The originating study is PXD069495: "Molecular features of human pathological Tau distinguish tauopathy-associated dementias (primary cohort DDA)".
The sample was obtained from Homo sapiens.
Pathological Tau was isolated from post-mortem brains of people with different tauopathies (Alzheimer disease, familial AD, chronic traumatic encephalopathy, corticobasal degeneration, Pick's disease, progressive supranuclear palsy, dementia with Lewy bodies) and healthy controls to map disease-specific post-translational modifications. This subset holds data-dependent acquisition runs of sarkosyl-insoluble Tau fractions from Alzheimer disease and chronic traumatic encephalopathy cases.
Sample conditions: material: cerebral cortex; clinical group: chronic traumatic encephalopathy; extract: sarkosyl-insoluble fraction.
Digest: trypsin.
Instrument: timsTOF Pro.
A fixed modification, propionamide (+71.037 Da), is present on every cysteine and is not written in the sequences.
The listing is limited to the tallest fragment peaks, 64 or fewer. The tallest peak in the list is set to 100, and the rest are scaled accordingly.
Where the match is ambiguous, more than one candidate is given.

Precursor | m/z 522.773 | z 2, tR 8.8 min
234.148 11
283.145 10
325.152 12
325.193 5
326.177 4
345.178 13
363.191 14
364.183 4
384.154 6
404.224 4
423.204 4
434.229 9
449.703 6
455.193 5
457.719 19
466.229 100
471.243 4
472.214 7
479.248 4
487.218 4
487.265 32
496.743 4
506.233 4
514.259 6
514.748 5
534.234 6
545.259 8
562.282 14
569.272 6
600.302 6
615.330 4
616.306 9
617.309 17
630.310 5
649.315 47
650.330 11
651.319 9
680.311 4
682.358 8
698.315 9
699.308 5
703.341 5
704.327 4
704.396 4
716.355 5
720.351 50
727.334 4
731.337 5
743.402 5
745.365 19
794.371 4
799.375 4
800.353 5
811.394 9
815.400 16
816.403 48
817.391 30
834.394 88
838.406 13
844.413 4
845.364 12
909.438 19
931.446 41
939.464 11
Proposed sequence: IPNASQAESK
ID confidence: 0.99
Molecular formula: C43H73N13O17
Calculated mass: 1043.5247 Da
Matched intensity: 52%
Backbone bonds with an ion: 8 of 9
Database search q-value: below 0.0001
From protein: 14-3-3 protein zeta/delta (YWHAZ, P63104)
Organism: Homo sapiens
Observed mass: 1043.531 Da
Fragment assignments: y2 = 234.148, y3 = 363.191, y4 = 434.229, y5 = 562.282, y6 = 649.315, y7 = 720.351, y8 = 834.394, y9 = 931.446, y9++ = 466.229, b3 = 325.193, b7 = 682.358, b8 = 811.394, y3-H2O = 345.178, y5-NH3 = 545.259, y9-NH3++ = 457.719, b8-NH3 = 794.371, prec-NH3++ = 514.259, PNASQA internal = 569.272